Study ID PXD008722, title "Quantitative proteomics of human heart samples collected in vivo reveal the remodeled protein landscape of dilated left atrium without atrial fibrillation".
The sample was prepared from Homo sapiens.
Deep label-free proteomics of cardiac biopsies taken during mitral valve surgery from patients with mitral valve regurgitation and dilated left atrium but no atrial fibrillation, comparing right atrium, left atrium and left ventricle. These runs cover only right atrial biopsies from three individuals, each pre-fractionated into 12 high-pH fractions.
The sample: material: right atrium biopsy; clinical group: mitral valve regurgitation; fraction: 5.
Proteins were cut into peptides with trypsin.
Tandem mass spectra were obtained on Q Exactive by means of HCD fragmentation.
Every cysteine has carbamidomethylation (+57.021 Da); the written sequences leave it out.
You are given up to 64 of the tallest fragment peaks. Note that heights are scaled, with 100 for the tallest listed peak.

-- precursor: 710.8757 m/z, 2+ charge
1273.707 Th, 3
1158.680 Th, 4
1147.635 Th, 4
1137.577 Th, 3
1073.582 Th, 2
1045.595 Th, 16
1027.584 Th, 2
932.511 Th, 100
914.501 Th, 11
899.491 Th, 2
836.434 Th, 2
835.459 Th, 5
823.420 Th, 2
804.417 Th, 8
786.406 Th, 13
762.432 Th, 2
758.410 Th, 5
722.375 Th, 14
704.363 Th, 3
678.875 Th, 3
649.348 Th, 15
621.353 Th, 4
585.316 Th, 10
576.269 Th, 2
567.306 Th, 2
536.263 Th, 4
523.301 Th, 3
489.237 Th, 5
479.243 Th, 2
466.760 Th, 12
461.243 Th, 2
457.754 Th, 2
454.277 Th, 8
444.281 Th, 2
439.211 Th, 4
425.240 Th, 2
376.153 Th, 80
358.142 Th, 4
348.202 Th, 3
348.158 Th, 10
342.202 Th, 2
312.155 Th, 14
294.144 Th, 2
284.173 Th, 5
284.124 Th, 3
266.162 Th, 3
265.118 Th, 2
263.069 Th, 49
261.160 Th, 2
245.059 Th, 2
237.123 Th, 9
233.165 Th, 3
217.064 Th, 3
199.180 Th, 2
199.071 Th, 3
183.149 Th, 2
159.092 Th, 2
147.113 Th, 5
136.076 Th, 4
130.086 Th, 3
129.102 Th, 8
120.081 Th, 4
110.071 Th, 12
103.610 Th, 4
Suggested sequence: M(ox)DLLPLHMGLHK, near certain, 99%
Modifications: oxidation on M1
Calculated mass: 1419.7367 Da
Share of listed intensity explained: 80%
Backbone bonds with an ion: 10 of 11
Taxon: Homo sapiens
Precursor neutral mass: 1419.737 Da
Residues the ladder does not order: G9-L10
What each peak is: 147.11 [y_1 +K], 284.17 [y_2 +H], 454.28 [y_4 +GL], 585.32 [y_5 +M], 722.38 [y_6 +H], 835.46 [y_7 +L], 932.51 [y_8 +P], 466.76 [y_8++], 1045.60 [y_9 +L], 523.30 [y_9++], 1158.68 [y_10 +L], 1273.71 [y_11 +D], 263.07 [b_2 +M(ox)D], 376.15 [b_3 +L], 489.24 [b_4 +L], 836.43 [b_7 +PLH], 1137.58 [b_10 +MGL], 129.10 [y_1-H2O], 130.09 [y_1-NH3], 266.16 [y_2-H2O], 199.07 [b_2-CH4SO], 245.06 [b_2-H2O], 312.16 [b_3-CH4SO], 358.14 [b_3-H2O], 425.24 [b_4-CH4SO], 1073.58 [b_10-CH4SO], 348.16 [a_3], 461.24 [a_4], 678.88 [precursor-CH4SO++], 342.20 [internal-DLL], 348.20 [internal-PLH], 439.21 [internal-LHMG], 479.24 [internal-PLHM], 536.26 [internal-PLHMG], 649.35 [internal-PLHMGL], 110.07 [imm(H)]